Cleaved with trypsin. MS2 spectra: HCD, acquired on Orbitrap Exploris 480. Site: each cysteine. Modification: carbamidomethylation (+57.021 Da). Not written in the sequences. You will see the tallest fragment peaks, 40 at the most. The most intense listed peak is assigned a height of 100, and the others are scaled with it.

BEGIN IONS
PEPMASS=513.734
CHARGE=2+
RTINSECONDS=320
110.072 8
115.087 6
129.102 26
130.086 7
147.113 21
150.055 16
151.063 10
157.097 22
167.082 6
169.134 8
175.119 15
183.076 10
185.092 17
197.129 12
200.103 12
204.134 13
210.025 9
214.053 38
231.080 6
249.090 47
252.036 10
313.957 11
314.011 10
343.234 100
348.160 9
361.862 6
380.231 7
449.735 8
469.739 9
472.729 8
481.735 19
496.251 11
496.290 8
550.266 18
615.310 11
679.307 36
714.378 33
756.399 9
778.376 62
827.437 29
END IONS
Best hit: TM(ox)VEAM(ox)QGK (high, 99%)
Mods: oxidation on M2 and oxidation on M6
Molecular formula: C40H71N11O16S2
Theoretical neutral mass: 1025.4522 Da
Intensity explained: 45%
Measured neutral mass: 1025.453 Da
Fragment assignments: y7 at 778.38; b2 at 249.09; y6 at 679.31; y7-CH4SO at 714.38; y1-H2O at 129.10; y1 at 147.11; parent-CH4SO²⁺ at 481.74; y5 at 550.27; b2-CH4SO at 185.09; y2 at 204.13; y6-CH4SO at 615.31; b3 at 348.16; y1-NH3 at 130.09; b2-H2O at 231.08